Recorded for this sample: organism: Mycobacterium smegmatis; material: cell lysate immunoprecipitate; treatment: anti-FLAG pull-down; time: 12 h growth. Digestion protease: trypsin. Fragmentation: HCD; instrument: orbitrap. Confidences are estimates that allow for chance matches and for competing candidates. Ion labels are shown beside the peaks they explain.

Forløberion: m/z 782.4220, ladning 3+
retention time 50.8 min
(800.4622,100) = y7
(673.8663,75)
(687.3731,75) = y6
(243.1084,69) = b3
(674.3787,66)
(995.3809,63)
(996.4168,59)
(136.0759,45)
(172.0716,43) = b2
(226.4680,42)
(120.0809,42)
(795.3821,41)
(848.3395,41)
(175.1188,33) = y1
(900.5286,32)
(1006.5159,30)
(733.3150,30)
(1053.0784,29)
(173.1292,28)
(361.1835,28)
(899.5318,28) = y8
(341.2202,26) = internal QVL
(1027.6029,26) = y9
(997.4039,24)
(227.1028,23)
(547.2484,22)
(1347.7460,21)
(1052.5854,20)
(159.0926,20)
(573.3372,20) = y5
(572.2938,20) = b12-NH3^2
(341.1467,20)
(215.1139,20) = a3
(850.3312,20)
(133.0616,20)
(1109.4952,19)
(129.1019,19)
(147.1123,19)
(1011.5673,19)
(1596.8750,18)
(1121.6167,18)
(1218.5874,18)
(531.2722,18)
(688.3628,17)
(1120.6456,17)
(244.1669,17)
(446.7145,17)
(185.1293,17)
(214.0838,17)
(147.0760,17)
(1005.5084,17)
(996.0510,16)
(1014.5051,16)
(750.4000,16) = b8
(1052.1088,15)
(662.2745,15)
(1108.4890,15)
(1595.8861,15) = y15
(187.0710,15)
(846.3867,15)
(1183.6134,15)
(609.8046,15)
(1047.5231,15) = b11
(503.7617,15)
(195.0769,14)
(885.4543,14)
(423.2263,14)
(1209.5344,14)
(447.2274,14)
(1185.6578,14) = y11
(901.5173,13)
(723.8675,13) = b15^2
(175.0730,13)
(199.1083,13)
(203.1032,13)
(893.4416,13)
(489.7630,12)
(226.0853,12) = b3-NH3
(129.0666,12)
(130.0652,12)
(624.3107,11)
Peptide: NGALSGIHPAELSAQVLNGLVER [99%]
Chemical formula: C101H169N31O33; Calculated monoisotopic mass: 2344.2499 Da; Precursor mass error: -2.4 ppm; Matched intensity: 27%; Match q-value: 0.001
Apparently also in the isolation window: LHPQDFGPIETLFDADADGER (3+, m/z 781.70): y3 361.18, y5 547.25, y6 662.27, y7 733.32, b7 795.38, y8 848.34, b9 1005.51, y10 1108.49, y11 1209.53